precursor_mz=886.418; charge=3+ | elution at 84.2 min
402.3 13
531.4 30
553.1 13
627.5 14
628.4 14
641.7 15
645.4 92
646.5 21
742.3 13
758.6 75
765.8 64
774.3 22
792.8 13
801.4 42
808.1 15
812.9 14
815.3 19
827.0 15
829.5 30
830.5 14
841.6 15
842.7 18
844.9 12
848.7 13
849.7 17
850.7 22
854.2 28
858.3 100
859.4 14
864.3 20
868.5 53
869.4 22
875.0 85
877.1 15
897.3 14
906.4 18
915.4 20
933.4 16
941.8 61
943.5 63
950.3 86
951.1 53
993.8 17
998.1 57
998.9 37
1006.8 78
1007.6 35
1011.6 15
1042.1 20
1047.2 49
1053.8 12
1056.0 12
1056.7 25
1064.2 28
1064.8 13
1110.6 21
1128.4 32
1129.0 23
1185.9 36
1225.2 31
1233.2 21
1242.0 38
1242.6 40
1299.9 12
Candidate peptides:
  NDHVSPSC(cam)NVTFNELNAINENIR, 99%
Chemical formula: C110H173N35O40S | Theoretical neutral mass: 2656.2300 Da | Cleavages seen: 12 of 22 | Protein match: Endoplasmic oxidoreductin-1 (ERO1, Q03103) | Position in protein: 45-67 | Protein's organism: Saccharomyces cerevisiae | Observed mass: 2656.232 Da
Marked peaks:
ion	m/z
b15^2	858.3
y5	645.4
b17^2	950.3
b18^2	1006.8
y6	758.6
y8	943.5
b14^2	801.4
b22^2	1242.0
b21^2 or y10	1185.9
b20^2	1128.4
y7	829.5
y4	531.4
b19^2	1064.2
y9	1056.7
b10	1110.6
b22-H2O^2	1233.2
y5+i	646.5
b16^2	915.4
b9	1011.6
b8	897.3
y5-NH3	628.4
y5-H2O	627.5
y7+i	830.5
y3	402.3
y11	1299.9

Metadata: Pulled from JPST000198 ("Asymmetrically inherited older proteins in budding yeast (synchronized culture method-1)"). Species of origin: Saccharomyces cerevisiae. The sample: material: daughter cells; treatment: alpha-factor synchronization; time: one cell cycle after G1 release; fraction: fraction 5. Proteolysis: trypsin. The instrument in this experiment was LTQ Orbitrap. The fragment scans are low resolution (about ±0.5 m/z).